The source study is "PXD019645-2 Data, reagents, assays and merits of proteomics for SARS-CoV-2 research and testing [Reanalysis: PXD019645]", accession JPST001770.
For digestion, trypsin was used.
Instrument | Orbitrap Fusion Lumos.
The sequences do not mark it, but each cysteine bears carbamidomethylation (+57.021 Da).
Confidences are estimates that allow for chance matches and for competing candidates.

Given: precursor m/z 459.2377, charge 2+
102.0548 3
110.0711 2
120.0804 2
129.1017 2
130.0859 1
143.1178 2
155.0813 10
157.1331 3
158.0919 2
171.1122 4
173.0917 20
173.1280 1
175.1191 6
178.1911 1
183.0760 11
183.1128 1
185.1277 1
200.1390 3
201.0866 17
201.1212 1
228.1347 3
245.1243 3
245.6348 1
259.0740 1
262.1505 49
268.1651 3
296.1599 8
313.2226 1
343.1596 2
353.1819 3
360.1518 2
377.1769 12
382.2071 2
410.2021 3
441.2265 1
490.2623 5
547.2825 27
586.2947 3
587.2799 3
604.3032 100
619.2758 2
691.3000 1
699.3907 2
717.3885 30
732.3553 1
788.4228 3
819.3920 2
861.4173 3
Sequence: EALGGLDSR
Estimated confidence: confident
Competing matches: n/a
PTMs: none | Molecular formula: C37H64N12O15 | Theoretical neutral mass: 916.4614 Da | Mass error: -0.6 ppm | Matched intensity: 88%
Fragment ions:
m/z 102.0548: a1
m/z 143.1178: internal LG-CO
m/z 157.1331: internal AL-CO
m/z 158.0919: y1-NH3
m/z 171.1122: internal LG
m/z 173.0917: a2
m/z 175.1191: y1
m/z 183.0760: b2-H2O
m/z 185.1277: internal AL
m/z 201.0866: b2
m/z 228.1347: internal LGG
m/z 245.1243: y2-NH3
m/z 245.6348: y4^2
m/z 262.1505: y2
m/z 296.1599: b3-H2O
m/z 343.1596: internal GGLD
m/z 353.1819: b4-H2O
m/z 360.1518: y3-NH3
m/z 377.1769: y3
m/z 410.2021: b5-H2O
m/z 490.2623: y4
m/z 547.2825: y5
m/z 586.2947: y6-H2O
m/z 587.2799: y6-NH3
m/z 604.3032: y6
m/z 717.3885: y7
m/z 788.4228: y8